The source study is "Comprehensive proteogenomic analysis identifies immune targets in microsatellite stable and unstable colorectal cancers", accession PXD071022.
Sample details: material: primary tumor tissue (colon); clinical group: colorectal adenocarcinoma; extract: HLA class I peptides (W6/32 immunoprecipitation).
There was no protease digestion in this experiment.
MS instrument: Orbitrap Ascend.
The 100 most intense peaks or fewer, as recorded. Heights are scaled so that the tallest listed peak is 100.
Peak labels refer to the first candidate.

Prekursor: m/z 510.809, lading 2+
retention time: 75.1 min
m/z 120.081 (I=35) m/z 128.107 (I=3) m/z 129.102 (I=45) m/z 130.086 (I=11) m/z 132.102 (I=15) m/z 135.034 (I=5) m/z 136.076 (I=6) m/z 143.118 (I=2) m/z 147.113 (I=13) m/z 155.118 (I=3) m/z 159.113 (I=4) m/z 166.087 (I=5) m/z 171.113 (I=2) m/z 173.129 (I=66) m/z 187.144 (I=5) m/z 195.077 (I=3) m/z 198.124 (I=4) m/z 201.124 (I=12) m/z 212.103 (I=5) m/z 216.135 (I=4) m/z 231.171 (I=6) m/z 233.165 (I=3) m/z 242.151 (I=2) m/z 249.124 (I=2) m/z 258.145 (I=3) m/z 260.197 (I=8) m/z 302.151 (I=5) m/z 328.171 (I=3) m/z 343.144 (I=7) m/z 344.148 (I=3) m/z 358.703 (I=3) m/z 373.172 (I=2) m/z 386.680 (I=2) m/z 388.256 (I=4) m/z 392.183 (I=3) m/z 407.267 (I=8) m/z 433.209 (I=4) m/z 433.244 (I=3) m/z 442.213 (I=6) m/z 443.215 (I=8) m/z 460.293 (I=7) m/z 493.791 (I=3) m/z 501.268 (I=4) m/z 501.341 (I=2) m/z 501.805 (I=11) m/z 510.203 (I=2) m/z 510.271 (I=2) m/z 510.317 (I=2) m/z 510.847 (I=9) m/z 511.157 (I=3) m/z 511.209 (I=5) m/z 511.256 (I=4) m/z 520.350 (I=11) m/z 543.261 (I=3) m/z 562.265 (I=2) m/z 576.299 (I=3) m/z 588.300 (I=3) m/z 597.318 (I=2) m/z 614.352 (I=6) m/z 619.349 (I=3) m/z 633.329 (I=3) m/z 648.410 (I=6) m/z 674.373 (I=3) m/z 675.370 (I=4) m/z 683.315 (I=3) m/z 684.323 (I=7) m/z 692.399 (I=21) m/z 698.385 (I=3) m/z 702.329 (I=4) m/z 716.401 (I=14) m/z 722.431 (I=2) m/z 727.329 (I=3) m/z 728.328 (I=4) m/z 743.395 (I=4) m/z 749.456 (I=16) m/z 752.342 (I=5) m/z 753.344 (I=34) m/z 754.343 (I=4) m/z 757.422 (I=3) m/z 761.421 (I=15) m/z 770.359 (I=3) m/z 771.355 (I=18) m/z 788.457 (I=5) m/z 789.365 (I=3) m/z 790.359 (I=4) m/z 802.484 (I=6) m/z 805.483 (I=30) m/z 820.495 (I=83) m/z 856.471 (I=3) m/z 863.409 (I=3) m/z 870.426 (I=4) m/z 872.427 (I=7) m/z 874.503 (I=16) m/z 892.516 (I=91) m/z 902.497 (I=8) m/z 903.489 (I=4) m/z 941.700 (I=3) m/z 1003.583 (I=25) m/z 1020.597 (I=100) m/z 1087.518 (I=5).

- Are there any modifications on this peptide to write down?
  The answer is no.

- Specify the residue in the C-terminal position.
  The residue is lysine (K).

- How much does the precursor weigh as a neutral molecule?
  Take the m/z, subtract 1.00728, multiply what remains by 2, and you get 1019.603 Da.

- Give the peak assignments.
  120.081 -> immonium F | 129.102 -> y1-H2O | 130.086 -> y1-NH3 | 147.113 -> y1 | 198.124 -> b2-H2O | 216.135 -> b2 | 258.145 -> internal SIG | 260.197 -> y2 | 373.172 -> internal SIGD | 407.267 -> y3 | 433.209 -> internal GDIF | 501.268 -> b5 | 501.805 -> prec-H2O^2 | 520.350 -> y4 | 614.352 -> b6 | 675.370 -> y6-NH3 | 692.399 -> y6 | 761.421 -> b7 | 788.457 -> y7-NH3 | 805.483 -> y7 | 874.503 -> b8 | 892.516 -> y8

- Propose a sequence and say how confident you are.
  KSIGDIFLK, probability 99%
Apparently also in the isolation window: TVATFILQK (2+, m/z 510.81): 201.124 -> b2 | 388.256 -> y3 | 501.341 -> y4 | 648.410 -> y5 | 749.456 -> y6 | 820.495 -> y7